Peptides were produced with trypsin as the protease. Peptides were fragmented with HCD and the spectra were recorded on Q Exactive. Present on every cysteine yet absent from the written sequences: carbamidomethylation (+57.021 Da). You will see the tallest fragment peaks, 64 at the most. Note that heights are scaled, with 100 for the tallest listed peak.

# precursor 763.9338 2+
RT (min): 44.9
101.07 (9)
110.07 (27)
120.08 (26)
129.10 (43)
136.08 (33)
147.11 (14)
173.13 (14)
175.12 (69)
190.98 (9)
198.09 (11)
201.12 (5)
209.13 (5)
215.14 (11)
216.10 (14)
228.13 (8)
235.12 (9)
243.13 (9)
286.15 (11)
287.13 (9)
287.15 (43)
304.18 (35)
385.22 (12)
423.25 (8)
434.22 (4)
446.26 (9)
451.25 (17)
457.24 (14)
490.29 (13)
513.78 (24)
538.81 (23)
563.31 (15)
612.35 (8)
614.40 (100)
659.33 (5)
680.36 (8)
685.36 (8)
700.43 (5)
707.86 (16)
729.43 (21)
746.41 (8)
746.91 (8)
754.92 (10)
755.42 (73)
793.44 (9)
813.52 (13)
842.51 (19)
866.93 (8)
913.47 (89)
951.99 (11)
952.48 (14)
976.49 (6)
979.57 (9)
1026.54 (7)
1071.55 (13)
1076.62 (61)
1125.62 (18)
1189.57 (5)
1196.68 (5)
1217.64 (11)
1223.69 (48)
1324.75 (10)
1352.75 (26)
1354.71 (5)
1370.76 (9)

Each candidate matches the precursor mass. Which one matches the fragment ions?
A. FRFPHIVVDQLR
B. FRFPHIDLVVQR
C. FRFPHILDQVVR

Answer: B, FRFPHIDLVVQR. In terms of matched b and y ions, the counts are 13 for A, 20 for B and 15 for C.

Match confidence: 0.99
Fragment assignments:
ion	m/z
y5+	614.40
b7+	913.47
precursor-NH3++	755.42
y1+	175.12
y9+	1076.62
y10+	1223.69
b2-NH3+	287.15
b2+	304.18
immonium H	110.07
immonium F	120.08
b11+	1352.75
b8++	513.78
y9++	538.81
y6+	729.43
y7+	842.51
b9+	1125.62
b3+	451.25
b9++	563.31
b7++	457.24
y8++	490.29
y3-NH3+	385.22
y2-NH3+	286.15
precursor-H2O++	754.92
a11+	1324.75
immonium Q	101.07
y8+	979.57
internal-PH	235.12
y10++	612.35
a3+	423.25
b5+	685.36
internal-VQ	228.13
b8+	1026.54
b3-NH3+	434.22